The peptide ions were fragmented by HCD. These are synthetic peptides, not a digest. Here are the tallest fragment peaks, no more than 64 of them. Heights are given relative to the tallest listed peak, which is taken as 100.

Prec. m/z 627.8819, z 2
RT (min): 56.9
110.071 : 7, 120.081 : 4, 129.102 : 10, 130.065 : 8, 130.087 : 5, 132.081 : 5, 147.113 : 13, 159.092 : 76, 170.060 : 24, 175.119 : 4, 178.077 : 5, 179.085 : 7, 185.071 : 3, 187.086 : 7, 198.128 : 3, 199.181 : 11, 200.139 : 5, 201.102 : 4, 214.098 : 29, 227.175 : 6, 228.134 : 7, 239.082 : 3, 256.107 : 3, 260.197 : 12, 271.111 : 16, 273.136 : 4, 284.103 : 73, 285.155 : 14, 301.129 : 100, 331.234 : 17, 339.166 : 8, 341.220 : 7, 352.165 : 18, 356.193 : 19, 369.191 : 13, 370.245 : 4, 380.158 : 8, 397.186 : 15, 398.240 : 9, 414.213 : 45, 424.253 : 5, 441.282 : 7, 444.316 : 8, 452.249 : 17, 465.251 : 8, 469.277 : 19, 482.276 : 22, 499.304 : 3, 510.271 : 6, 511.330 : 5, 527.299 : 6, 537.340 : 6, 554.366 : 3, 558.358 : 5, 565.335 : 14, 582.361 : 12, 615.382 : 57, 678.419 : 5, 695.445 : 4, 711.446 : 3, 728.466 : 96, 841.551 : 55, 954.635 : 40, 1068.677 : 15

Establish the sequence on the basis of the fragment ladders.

The precursor ion (m/z 627.8819, charge 2+) has a neutral mass of 1253.749 Da.

Start at 19.018 (water plus a proton) and follow the y series from the C-terminus:
y1 147.113: +128.095 = K
y2 260.197: +113.084 = L/I
y3 331.234: +71.037 = A
y4 444.316: +113.082 = L/I
y5 558.358: +114.042 = N
y6 615.382: +57.024 = G
y7 728.466: +113.084 = L/I
y8 841.551: +113.085 = L/I
y9 954.635: +113.084 = L/I
y10 1068.677: +114.042 = N
Spacing between the final y ion and MH+: 186.08 = W

In the b series, reading runs from the N-terminus and begins at a proton (1.007):
b2 301.129: +300.122 = a gap consistent with H + Y, or N + W
b3 414.213: +113.084 = L/I
b4 527.299: +113.086 = L/I

Calculated mass 1253.750 Da; matched peptide WNLIIGNLALK. The mass differences alone cannot distinguish L from I.

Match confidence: secure
Explained peaks: 129.102 = y1-18, 130.087 = y1-17, 147.113 = y1, 159.092 = imm(W), 199.181 = int(LI-28), 200.139 = int(NL-28), 227.175 = int(LI), 228.134 = int(NL), 260.197 = y2, 273.136 = a2, 284.103 = b2-17, 285.155 = int(IGN), 301.129 = b2, 331.234 = y3, 341.220 = int(NLI), 356.193 = int(GNLA), 397.186 = b3-17, 398.240 = int(IIGN), 414.213 = b3, 444.316 = y4, 499.304 = a4, 510.271 = b4-17, 527.299 = b4, 558.358 = y5, 615.382 = y6, 711.446 = y7-17, 728.466 = y7, 841.551 = y8, 954.635 = y9, 1068.677 = y10